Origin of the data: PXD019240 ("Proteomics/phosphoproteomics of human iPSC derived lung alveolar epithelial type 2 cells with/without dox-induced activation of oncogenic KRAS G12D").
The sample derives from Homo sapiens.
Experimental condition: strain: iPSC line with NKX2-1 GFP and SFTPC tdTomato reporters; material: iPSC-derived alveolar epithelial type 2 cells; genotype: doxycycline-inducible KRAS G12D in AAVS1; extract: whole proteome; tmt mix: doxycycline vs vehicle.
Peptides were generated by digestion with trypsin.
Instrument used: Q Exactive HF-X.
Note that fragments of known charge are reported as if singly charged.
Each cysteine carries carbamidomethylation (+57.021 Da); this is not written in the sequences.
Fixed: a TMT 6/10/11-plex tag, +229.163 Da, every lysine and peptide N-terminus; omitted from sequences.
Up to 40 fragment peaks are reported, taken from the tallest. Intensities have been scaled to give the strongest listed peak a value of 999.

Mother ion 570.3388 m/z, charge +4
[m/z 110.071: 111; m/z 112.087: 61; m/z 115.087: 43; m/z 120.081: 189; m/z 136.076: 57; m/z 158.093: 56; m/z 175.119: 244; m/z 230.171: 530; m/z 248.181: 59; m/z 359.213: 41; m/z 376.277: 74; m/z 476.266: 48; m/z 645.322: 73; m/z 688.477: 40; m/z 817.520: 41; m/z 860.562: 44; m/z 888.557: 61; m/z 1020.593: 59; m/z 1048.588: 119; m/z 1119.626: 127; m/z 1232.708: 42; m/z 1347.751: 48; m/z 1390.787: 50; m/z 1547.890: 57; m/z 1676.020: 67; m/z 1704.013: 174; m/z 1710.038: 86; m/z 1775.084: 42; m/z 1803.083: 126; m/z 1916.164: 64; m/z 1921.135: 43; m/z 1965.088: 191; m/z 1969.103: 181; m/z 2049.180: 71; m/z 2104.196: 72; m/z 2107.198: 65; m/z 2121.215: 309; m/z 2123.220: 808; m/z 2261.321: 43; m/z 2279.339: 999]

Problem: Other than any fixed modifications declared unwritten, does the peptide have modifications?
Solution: No reportable modification.

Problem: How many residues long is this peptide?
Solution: Length: 14 residues.

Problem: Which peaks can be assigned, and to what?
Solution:
y1 +R 175.119
y4 +LMG 476.266
y10 1390.787
b1 +E 359.213
b3 +KT 817.520
b4 +A 888.557
b5 +C 1048.588
b6 +A 1119.626
b7 +I 1232.708
b9 +NK 1704.013
b10 +V 1803.083
b11 +L 1916.164
y1-NH3 158.093
a2 688.477
a4 860.562
a5 1020.593
a9 1676.020
a10 1775.084
R-NH3 immonium 112.087
tag ion 230.171

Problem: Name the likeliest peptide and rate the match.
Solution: EKTACAINKVLMGR [99%]

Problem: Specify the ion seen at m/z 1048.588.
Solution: You are looking at b5 at m/z 1048.588, which corresponds to the first 5 residues (EKTAC), charge 1+.

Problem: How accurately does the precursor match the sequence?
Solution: The calculated m/z equals 570.3390; accordingly, the error equals -0.4 ppm.

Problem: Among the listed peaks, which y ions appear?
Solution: y1, y4 and y10.